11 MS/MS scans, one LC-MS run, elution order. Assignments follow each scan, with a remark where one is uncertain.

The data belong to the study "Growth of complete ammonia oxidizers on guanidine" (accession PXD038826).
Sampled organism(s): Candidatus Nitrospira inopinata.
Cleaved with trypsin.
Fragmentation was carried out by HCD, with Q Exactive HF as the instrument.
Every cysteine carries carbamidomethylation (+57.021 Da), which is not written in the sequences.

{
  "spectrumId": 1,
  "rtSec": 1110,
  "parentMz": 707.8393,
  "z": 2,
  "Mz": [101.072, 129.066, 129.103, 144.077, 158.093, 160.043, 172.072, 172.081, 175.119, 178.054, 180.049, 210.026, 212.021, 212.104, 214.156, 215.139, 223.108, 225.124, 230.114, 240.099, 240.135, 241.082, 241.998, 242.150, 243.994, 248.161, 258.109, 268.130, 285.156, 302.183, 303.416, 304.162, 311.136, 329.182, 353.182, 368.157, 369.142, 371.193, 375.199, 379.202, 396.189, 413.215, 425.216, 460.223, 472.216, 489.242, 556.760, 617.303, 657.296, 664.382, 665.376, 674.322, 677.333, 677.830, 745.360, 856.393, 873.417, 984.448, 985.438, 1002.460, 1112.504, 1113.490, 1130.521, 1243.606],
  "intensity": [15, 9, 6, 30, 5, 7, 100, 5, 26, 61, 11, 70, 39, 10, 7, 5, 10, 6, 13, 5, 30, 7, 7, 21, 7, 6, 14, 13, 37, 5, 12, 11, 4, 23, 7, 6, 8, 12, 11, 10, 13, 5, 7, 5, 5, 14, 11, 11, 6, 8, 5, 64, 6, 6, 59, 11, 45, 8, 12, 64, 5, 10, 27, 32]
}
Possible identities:
  (+43.01)-QLQEQAGQNAER	90%
Modifications: carbamylation on the N-terminus
Mass error: +3.1 ppm
Explained intensity: 65%
Cleavages seen: 11 of 11
Observed mass: 1413.664 Da
Order not fixed by the main ion series: none
Peaks accounted for: Q immonium at 101.072, internal-AG at 129.066, a1 at 144.077, y1-NH3 at 158.093, b1 at 172.072, y1 at 175.119, internal-LQ-CO at 214.156, internal-QE-CO at 230.114, internal-QE-H2O at 240.099, internal-LQ at 242.150, internal-QE at 258.109, b2-NH3 at 268.130, b2 at 285.156, y2 at 304.162, internal-LQE-H2O at 353.182, internal-LQE at 371.193, y3 at 375.199, b3-NH3 at 396.189, b3 at 413.215, y4-NH3 at 472.216, y4 at 489.242, y10-H2O²⁺ at 556.760, y5 at 617.303, y6-NH3 at 657.296, y6 at 674.322, y7 at 745.360, y8-NH3 at 856.393, y8 at 873.417, y9-H2O at 984.448, y9-NH3 at 985.438, y9 at 1002.460, y10-H2O at 1112.504, y10-NH3 at 1113.490, y10 at 1130.521, y11 at 1243.606

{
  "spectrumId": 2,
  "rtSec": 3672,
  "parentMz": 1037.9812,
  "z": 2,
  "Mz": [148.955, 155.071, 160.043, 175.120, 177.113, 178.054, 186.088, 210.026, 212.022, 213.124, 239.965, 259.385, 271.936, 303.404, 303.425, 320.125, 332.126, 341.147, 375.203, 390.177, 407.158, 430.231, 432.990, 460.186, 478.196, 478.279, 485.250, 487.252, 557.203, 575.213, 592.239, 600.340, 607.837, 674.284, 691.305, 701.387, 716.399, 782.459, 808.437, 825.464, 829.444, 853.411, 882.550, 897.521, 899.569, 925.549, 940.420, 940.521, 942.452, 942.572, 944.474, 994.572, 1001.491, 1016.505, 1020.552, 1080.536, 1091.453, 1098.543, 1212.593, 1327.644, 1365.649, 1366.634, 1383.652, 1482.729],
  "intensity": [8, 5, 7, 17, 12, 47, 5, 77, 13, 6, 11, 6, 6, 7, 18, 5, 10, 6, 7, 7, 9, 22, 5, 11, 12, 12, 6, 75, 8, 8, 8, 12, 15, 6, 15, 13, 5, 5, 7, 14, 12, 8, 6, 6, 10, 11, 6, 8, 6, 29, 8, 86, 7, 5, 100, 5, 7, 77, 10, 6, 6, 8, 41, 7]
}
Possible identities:
  DSFGANVGNNPGDQTIGPGEK picked at isotope +1	99%
Modifications: none
Explained intensity: 38%
Cleavages seen: 13 of 20
Observed mass: 2073.948 Da (M+1 peak)
Order not fixed by the main ion series: D1-G4, G8-N9, P18-K21
Peaks accounted for: b3-H2O at 332.126, internal-GPGE at 341.147, internal-FGAN at 390.177, b4 at 407.158, y4 at 430.231, b5-H2O at 460.186, b5 at 478.196, y5 at 487.252, b6-NH3 at 575.213, b6 at 592.239, y6 at 600.340, b7-NH3 at 674.284, b7 at 691.305, y7 at 701.387, y8 at 829.444, y9 at 944.474, y10 at 1001.491, y11-H2O at 1080.536, y11 at 1098.543, y12 at 1212.593, y14-H2O at 1365.649, y14-NH3 at 1366.634, y14 at 1383.652, y15 at 1482.729

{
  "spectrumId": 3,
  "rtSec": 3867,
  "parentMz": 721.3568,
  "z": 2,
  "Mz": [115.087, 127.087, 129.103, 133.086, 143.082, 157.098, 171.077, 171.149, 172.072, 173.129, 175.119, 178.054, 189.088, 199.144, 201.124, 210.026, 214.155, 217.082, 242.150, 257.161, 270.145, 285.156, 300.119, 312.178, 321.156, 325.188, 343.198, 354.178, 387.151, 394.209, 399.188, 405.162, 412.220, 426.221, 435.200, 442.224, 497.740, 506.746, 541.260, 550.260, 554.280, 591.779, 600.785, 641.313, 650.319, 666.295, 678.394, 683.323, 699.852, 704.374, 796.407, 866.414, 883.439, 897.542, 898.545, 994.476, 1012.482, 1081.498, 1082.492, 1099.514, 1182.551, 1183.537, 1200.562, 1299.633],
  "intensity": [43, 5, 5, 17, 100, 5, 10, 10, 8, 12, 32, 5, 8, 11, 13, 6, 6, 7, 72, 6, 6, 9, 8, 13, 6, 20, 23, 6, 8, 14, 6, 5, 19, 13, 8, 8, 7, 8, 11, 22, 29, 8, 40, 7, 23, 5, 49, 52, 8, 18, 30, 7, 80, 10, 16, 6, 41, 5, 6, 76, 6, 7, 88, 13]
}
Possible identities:
  (+43.01)-VVTSESIEQNHR	90%
Modifications: carbamylation on the N-terminus
Mass error: +2.3 ppm
Explained intensity: 80%
Cleavages seen: 11 of 11
Observed mass: 1440.699 Da
Order not fixed by the main ion series: none
Peaks accounted for: a1 at 115.087, b1 at 143.082, internal-TS-H2O at 171.077, internal-VT-CO at 173.129, y1 at 175.119, internal-TS at 189.088, internal-VT at 201.124, a2 at 214.155, internal-SE at 217.082, b2 at 242.150, y2 at 312.178, b3-H2O at 325.188, b3 at 343.198, internal-TSES at 405.162, b4-H2O at 412.220, y3 at 426.221, y7²⁺ at 442.224, y8-H2O²⁺ at 497.740, y8²⁺ at 506.746, b5-H2O at 541.260, y9²⁺ at 550.260, y4 at 554.280, y10-H2O²⁺ at 591.779, y10²⁺ at 600.785, y11-H2O²⁺ at 641.313, y11²⁺ at 650.319, y5-NH3 at 666.295, y5 at 683.323, y6 at 796.407, y7-NH3 at 866.414, y7 at 883.439, y8-H2O at 994.476, y8 at 1012.482, y9-H2O at 1081.498, y9-NH3 at 1082.492, y9 at 1099.514, y10-H2O at 1182.551, y10-NH3 at 1183.537, y10 at 1200.562, y11 at 1299.633

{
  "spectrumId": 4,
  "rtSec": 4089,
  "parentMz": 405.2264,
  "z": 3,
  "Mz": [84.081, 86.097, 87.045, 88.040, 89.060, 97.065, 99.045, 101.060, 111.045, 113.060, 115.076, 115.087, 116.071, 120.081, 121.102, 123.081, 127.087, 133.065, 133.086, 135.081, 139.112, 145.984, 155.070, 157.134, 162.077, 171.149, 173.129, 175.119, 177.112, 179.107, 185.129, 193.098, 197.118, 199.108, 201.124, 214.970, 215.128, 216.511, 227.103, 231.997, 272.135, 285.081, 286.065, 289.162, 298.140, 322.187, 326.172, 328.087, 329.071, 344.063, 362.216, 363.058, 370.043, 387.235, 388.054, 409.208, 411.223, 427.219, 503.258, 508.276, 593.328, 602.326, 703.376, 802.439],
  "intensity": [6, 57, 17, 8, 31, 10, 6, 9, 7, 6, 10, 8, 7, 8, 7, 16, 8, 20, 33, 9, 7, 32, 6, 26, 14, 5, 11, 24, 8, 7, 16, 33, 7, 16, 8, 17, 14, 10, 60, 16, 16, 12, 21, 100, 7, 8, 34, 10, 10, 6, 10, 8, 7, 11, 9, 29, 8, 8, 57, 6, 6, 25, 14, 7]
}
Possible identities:
  IAPEVTVVDNR picked at isotope +1	99%
Modifications: none
Explained intensity: 39%
Cleavages seen: 7 of 10
Observed mass: 1212.657 Da (M+1 peak)
Order not fixed by the main ion series: I1-A2, P3-E4, V8-D9
Peaks accounted for: L/I immonium at 86.097, D immonium at 88.040, a2 at 157.134, y1 at 175.119, b2 at 185.129, y2-NH3 at 272.135, y2 at 289.162, internal-APE at 298.140, internal-PEV at 326.172, b4 at 411.223, internal-PEVT at 427.219, y4 at 503.258, b6-H2O at 593.328, y5 at 602.326, y6 at 703.376, y7 at 802.439

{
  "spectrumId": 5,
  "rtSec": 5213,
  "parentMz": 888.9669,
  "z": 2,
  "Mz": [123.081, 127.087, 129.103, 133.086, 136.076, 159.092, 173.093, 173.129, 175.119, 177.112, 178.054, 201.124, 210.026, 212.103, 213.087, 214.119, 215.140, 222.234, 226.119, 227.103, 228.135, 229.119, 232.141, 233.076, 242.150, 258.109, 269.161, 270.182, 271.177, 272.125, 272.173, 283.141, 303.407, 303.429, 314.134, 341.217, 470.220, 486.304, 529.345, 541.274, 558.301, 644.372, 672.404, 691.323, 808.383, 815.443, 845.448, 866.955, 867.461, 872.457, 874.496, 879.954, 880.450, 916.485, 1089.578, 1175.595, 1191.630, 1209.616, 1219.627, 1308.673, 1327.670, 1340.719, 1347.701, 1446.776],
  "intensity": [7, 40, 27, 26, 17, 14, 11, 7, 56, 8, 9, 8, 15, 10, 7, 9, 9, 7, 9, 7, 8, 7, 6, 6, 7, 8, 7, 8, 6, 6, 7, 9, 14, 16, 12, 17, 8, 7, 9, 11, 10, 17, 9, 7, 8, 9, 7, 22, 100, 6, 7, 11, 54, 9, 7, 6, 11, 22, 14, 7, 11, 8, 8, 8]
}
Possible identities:
  (+43.01)-MRVGVQFTGTVPGGATR	35%
  none of these	65%
Observed mass: 1775.919 Da
Peaks accounted for: y1 at 175.119, internal-PGG at 212.103, internal-PGGA at 283.141, b2-NH3 at 314.134, b4-NH3 at 470.220, y6-NH3 at 541.274, y6 at 558.301, y9 at 815.443, precursor-H2O²⁺ at 879.954, precursor-NH3²⁺ at 880.450, y10 at 916.485, y12 at 1191.630, b11 at 1219.627, y14 at 1347.701, y15 at 1446.776

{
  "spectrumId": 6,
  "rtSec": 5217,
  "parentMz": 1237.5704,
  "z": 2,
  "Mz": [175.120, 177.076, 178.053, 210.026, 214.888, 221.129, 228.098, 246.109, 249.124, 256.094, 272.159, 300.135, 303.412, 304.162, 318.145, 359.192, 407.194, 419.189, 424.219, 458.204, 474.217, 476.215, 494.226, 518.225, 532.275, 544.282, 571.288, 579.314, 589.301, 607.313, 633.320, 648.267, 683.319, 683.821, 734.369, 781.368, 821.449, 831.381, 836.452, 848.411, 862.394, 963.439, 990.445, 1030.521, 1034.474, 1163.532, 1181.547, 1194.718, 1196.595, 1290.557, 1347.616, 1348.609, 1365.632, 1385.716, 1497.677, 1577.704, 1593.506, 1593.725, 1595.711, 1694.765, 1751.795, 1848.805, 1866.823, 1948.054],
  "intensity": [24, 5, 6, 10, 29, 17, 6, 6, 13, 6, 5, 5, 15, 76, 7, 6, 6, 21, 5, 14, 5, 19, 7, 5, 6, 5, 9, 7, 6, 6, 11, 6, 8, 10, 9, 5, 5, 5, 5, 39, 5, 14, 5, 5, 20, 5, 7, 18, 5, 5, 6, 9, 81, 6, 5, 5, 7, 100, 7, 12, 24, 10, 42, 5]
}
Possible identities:
  TFSTGIN(+0.98)GTPMPSFADNTTIDER picked at isotope +1	90%
Modifications: deamidation on N7
Explained intensity: 75%
Cleavages seen: 17 of 22
Observed mass: 2473.126 Da (M+1 peak)
Order not fixed by the main ion series: T1-F2, S3-G5, P10-M11, P12-S13
Peaks accounted for: y1 at 175.120, a2 at 221.129, internal-STG-H2O at 228.098, internal-STG at 246.109, b2 at 249.124, internal-TGI at 272.159, y2 at 304.162, b3-H2O at 318.145, internal-STGI at 359.192, y3 at 419.189, b5-H2O at 476.215, b5 at 494.226, internal-PSFAD at 518.225, y4 at 532.275, a6 at 579.314, b6-H2O at 589.301, b6 at 607.313, y5 at 633.320, y12²⁺ at 683.319, y12²⁺ iso1 at 683.821, y6 at 734.369, y7-NH3 at 831.381, y7 at 848.411, b9-H2O at 862.394, y8 at 963.439, y9 at 1034.474, y10-H2O at 1163.532, y10 at 1181.547, y12-H2O at 1347.616, y12-NH3 at 1348.609, y12 at 1365.632, y14 at 1593.725, y15 at 1694.765, y16 at 1751.795, y17-H2O at 1848.805, y17 at 1866.823

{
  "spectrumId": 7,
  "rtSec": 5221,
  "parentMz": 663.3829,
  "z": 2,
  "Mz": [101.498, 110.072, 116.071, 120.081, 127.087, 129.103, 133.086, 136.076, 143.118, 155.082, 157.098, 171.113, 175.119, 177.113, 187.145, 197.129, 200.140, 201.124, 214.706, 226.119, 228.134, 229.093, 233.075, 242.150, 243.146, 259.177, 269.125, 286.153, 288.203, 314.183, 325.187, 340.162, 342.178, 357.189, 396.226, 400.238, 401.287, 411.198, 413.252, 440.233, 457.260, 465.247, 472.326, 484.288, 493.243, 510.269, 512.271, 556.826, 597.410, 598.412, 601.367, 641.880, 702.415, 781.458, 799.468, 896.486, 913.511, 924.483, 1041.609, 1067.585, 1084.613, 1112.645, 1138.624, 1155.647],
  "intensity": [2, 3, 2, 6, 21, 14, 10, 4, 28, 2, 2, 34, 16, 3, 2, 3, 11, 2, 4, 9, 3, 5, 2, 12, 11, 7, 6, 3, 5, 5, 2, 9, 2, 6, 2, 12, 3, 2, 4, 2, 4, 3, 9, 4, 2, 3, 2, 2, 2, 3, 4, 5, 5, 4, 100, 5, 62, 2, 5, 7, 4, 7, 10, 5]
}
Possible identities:
  AVAK(+43.01)NPTEALLR	90%
Modifications: carbamylation on K4
Mass error: +3.7 ppm
Explained intensity: 67%
Cleavages seen: 10 of 11
Observed mass: 1324.751 Da
Order not fixed by the main ion series: A1-V2
Peaks accounted for: a2 at 143.118, b2 at 171.113, y1 at 175.119, b3 at 242.150, internal-AK(+43.01) at 243.146, internal-K(+43.01)N at 286.153, y2 at 288.203, internal-AK(+43.01)N at 357.189, b4-NH3 at 396.226, y7²⁺ at 400.238, y3 at 401.287, b4 at 413.252, y8²⁺ at 457.260, y4 at 472.326, b5-NH3 at 510.269, internal-PTEAL at 512.271, y5 at 601.367, y6 at 702.415, y7-H2O at 781.458, y7 at 799.468, y8-NH3 at 896.486, y8 at 913.511, y9-NH3 at 1067.585, y9 at 1084.613, y10-NH3 at 1138.624, y10 at 1155.647

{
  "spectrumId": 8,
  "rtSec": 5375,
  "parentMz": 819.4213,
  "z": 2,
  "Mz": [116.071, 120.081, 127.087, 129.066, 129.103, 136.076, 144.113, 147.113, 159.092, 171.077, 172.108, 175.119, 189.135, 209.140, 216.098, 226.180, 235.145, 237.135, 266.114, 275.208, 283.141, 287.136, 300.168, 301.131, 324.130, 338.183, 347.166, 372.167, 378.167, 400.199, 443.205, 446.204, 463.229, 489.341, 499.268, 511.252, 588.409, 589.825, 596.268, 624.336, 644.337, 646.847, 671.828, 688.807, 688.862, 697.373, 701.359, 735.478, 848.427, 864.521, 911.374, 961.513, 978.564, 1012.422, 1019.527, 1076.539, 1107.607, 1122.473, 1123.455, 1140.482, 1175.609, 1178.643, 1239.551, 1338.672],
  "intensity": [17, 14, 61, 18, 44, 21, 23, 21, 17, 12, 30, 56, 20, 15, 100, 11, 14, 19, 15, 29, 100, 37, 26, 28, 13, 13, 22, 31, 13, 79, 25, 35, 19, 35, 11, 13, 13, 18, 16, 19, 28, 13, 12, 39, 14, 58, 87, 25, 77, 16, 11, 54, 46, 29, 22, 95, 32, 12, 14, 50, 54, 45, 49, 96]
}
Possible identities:
  K(+43.01)QYVDLFGPTVGDR	65%
  (+43.01)-KQYVDLFGPTVGDR	20%
  none of these	15%
Positional isomers that this scan does not fully resolve.
Observed mass: 1636.828 Da
Peaks accounted for under the best match: F immonium at 120.081, Y immonium at 136.076, a1 at 144.113, y1 at 175.119, b2-NH3 at 283.141, b2 at 300.168, y3 at 347.166, internal-YVD at 378.167, b3-NH3 at 446.204, b3 at 463.229, y6 at 644.337, y7 at 701.359, y8 at 848.427, y9 at 961.513, y10 at 1076.539, y11 at 1175.609, y12 at 1338.672

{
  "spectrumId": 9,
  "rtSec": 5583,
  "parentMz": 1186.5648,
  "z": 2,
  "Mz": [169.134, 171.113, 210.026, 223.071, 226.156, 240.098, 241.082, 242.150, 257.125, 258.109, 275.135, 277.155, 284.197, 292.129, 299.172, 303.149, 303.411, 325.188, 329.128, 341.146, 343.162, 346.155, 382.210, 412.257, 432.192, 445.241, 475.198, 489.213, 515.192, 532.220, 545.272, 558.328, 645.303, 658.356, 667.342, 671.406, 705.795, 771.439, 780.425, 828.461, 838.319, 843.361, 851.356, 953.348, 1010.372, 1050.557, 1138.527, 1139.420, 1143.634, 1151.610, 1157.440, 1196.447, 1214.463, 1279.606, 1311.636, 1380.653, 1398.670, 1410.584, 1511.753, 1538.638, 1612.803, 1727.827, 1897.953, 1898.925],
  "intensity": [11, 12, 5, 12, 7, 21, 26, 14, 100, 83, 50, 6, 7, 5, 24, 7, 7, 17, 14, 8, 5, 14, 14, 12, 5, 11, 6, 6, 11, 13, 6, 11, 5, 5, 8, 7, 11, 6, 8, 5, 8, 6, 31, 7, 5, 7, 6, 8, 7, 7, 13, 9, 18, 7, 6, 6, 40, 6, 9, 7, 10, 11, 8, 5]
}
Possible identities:
  TN(+0.98)GYNSAEDGFGPVQYLLGIQQ	70%
  TNGYN(+0.98)SAEDGFGPVQYLLGIQQ	10%
  none of these	20%
Positional isomers that this scan does not fully resolve.
Observed mass: 2371.115 Da
Peaks accounted for under the best match: y2-H2O at 257.125, y2-NH3 at 258.109, y2 at 275.135, internal-LLG at 284.197, internal-GIQ at 299.172, internal-PVQ at 325.188, internal-GPVQ at 382.210, internal-LGIQ at 412.257, y4 at 445.241, y5 at 558.328, y6 at 671.406, b8 at 838.319, b9 at 953.348, b10 at 1010.372, b11-H2O at 1139.420, b11 at 1157.440, b12-H2O at 1196.447, b12 at 1214.463, b14 at 1410.584, b15 at 1538.638

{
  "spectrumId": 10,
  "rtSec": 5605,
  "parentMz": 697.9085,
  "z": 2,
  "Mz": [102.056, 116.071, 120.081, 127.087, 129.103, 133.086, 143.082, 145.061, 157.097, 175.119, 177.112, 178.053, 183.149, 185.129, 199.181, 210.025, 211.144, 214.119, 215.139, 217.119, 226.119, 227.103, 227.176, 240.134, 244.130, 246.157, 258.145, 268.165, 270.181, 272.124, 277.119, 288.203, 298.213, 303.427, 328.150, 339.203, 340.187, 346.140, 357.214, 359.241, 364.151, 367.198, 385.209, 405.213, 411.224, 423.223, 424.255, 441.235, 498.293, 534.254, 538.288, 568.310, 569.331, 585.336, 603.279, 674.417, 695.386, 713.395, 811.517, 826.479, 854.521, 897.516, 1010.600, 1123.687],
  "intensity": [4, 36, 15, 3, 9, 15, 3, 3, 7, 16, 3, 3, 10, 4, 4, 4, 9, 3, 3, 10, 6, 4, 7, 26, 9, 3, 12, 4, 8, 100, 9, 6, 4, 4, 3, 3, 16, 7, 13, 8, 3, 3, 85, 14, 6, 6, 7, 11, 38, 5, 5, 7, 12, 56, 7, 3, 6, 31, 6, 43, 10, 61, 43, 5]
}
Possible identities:
  (+43.01)-DLLLALQPEIAR	85%
  none of these	15%
Modifications: carbamylation on the N-terminus
Mass error: +6.8 ppm
Explained intensity: 67%
Cleavages seen: 9 of 11
Observed mass: 1393.802 Da
Order not fixed by the main ion series: D1-L2, P8-E9
Peaks accounted for: E immonium at 102.056, y1 at 175.119, internal-LA at 185.129, internal-LL-CO at 199.181, internal-QP at 226.119, internal-PE at 227.103, internal-LL at 227.176, a2 at 244.130, y2 at 246.157, b2 at 272.124, internal-LLA at 298.213, internal-LQP at 339.203, internal-PEI at 340.187, a3 at 357.214, y3 at 359.241, b3-H2O at 367.198, b3 at 385.209, internal-PEIA at 411.224, b4 at 498.293, y5-NH3 at 568.310, b5 at 569.331, y5 at 585.336, y6-H2O at 695.386, y6 at 713.395, y7 at 826.479, y8 at 897.516, y9 at 1010.600, y10 at 1123.687

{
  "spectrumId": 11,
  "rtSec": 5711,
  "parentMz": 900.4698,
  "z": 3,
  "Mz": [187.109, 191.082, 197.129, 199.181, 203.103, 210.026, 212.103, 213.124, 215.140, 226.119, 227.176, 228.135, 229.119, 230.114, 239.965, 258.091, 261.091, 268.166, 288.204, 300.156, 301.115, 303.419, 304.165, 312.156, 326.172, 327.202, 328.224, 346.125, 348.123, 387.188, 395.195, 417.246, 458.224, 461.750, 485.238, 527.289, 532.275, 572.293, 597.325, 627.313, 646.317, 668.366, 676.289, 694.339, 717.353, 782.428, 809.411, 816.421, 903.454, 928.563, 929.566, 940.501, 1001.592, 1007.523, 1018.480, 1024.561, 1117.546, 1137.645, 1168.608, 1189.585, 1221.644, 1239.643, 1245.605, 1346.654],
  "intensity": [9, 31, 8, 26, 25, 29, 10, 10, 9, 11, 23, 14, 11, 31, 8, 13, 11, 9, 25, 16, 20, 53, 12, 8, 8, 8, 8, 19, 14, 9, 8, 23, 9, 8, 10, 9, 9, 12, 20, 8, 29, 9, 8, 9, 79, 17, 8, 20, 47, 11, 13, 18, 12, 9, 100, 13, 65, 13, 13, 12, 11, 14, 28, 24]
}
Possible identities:
  LLTEDPLSALDALTQVDSVANDELR picked at isotope +1	99%
Modifications: none
Explained intensity: 66%
Cleavages seen: 18 of 24
Observed mass: 2698.388 Da (M+1 peak)
Order not fixed by the main ion series: E4-D5, P6-L7, S8-A9, L10-D11, L24-R25
Peaks accounted for: internal-SV at 187.109, internal-LT-H2O at 197.129, a2 at 199.181, internal-TQ-H2O at 212.103, internal-LT at 215.140, b2 at 227.176, internal-QV at 228.135, internal-LD at 229.119, internal-TQ at 230.114, y2 at 288.204, internal-ALD at 300.156, internal-AND at 301.115, internal-DPL at 326.172, b3 at 328.224, internal-TED at 346.125, internal-SALD at 387.188, y3 at 417.246, y4 at 532.275, b5 at 572.293, internal-PLSALD at 597.325, y5 at 646.317, y6 at 717.353, b7 at 782.428, y7 at 816.421, y8 at 903.454, b9 at 940.501, y9 at 1018.480, y10 at 1117.546, b11 at 1168.608, b12-H2O at 1221.644, b12 at 1239.643, y11 at 1245.605, y12 at 1346.654